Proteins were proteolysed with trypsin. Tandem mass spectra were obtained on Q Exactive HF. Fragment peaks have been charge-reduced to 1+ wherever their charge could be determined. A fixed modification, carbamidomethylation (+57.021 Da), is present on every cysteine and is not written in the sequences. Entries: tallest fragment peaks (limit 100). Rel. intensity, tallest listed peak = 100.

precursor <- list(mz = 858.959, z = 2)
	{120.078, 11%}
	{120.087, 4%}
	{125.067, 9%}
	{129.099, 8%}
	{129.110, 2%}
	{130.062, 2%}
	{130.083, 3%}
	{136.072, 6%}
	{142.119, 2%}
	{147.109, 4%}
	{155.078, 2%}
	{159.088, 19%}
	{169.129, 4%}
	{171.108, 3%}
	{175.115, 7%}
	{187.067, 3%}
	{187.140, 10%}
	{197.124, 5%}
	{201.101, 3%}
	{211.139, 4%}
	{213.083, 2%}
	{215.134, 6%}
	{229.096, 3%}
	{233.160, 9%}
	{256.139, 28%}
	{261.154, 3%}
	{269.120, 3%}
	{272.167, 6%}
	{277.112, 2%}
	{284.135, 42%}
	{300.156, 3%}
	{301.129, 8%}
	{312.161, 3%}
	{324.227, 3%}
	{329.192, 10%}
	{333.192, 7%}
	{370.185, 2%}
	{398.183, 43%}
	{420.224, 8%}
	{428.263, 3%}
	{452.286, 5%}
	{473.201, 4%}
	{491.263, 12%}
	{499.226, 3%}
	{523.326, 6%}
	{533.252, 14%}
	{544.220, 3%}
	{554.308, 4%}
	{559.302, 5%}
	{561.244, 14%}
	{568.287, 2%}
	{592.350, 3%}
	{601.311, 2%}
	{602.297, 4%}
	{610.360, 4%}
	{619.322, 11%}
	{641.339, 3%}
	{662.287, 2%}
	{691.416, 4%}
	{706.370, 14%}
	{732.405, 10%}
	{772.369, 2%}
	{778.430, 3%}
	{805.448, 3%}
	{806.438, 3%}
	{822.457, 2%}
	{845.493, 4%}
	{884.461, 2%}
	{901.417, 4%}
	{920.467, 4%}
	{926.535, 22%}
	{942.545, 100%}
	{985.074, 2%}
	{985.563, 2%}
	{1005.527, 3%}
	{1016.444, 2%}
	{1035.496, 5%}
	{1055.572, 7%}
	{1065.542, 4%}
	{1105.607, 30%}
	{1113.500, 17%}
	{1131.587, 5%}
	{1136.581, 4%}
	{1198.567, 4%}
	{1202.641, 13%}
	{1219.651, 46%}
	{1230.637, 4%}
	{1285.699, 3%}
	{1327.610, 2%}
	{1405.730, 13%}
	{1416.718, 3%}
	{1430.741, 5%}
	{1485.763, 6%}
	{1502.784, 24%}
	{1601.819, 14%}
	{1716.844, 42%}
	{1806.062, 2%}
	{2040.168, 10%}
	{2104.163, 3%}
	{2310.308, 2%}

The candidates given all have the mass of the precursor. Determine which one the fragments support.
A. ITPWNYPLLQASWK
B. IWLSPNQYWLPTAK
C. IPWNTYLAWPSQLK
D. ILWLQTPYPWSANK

Which one? A, ITPWNYPLLQASWK. Matched b and y ions per candidate: 11 for A, 0 for B, 2 for C and 1 for D.

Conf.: 99%
Marked peaks: y2 (333.192), y3 (420.224), y4 (491.263), y5 (619.322), y6 (732.405), y7 (845.493), y8 (942.545), y9 (1105.607), y10 (1219.651), y11 (1405.730), y12 (1502.784), y5-H2O (601.311), y5-NH3 (602.297), y12-NH3 (1485.763), internal-PLL (324.227), internal-PWN (398.183), internal-PLLQ (452.286), internal-PLLQA (523.326), internal-PWNY (561.244), internal-PLLQAS (610.360)